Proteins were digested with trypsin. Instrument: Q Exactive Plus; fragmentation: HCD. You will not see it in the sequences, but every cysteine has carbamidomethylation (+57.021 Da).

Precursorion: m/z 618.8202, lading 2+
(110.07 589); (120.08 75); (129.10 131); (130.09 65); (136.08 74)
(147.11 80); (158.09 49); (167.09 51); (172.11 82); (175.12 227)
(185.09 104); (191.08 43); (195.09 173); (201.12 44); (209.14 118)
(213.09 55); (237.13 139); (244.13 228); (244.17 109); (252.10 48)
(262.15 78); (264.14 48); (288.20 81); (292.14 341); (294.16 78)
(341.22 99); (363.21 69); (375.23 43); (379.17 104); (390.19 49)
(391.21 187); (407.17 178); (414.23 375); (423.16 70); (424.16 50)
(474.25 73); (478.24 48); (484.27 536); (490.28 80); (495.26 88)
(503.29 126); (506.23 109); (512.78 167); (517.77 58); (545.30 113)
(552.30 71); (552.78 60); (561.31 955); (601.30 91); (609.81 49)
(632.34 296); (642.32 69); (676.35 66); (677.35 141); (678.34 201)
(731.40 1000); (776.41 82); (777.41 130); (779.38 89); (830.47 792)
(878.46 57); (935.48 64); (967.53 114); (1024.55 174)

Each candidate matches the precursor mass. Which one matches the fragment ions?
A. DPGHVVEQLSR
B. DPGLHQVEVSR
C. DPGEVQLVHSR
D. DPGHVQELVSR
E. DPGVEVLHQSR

The answer is A.

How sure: very high
Peak assignments: {"110.07": "Imm-H", "158.09": "y1-NH3", "167.09": "internal GH-CO", "175.12": "y1", "185.09": "a2", "195.09": "internal GH", "201.12": "internal LS", "209.14": "internal HV-CO", "213.09": "b2", "237.13": "internal HV", "252.10": "b3-H2O", "262.15": "y2", "292.14": "internal PGH", "294.16": "internal GHV", "375.23": "y3", "379.17": "a4", "391.21": "internal PGHV", "407.17": "b4", "478.24": "a5", "484.27": "y8++", "490.28": "internal PGHVV", "503.29": "y4", "506.23": "b5", "512.78": "y9++", "552.30": "y10-H2O++", "561.31": "y10++", "609.81": "parent-H2O++", "632.34": "y5", "731.40": "y6", "830.47": "y7", "967.53": "y8", "1024.55": "y9"}